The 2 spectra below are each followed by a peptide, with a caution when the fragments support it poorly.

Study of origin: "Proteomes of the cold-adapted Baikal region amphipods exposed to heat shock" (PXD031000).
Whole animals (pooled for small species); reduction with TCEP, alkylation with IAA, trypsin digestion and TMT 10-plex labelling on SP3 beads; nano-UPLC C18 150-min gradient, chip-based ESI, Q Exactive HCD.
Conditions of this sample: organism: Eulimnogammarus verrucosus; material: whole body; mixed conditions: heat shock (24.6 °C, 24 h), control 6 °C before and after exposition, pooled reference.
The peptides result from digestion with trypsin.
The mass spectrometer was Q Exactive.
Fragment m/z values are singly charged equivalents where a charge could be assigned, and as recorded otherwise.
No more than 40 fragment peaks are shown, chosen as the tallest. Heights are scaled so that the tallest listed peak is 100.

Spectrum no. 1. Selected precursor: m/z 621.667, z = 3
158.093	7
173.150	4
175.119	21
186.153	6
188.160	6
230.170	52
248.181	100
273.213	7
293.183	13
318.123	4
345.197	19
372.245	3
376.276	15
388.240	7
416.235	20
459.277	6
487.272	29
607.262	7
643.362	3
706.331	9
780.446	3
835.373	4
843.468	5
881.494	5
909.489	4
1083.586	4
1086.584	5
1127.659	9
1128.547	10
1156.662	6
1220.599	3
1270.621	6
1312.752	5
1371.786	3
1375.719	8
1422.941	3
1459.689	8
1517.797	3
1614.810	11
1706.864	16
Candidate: (tmt)-DAARAISHHEELQR isolated at M+1
Estimated confidence: likely, 65%
Precursor neutral mass: 1861.979 Da (M+1 peak)
What each peak is:
230.170,tag ion
487.272,b3
175.119,y1
416.235,b2
345.197,b1
1375.719,y11
388.240,a2
158.093,y1-NH3
459.277,a3
1517.797,y13

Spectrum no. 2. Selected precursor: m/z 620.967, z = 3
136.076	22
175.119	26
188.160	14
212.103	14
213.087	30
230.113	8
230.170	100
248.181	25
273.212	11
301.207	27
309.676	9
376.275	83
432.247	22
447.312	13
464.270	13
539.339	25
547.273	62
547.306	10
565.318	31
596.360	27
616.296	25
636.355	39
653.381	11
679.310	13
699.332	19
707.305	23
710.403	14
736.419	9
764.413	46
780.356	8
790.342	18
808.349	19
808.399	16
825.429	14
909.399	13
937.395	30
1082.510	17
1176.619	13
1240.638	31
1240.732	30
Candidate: (tmt)-AMDC(cam)TEVDNGYK(tmt)
Estimated confidence: near certain, 99%
Precursor neutral mass: 1859.879 Da; Residues the ladder does not order: none
What each peak is:
230.170,tag ion
376.275,y1
547.273,b3
937.395,b6
596.360,y3
301.207,b1
539.339,y2
707.305,b4
432.247,b2
136.076,imm Y
808.349,b5
790.342,b5-H2O
808.399,y5-NH3
825.429,y5
710.403,y4
679.310,a4
909.399,a6
273.212,a1
780.356,a5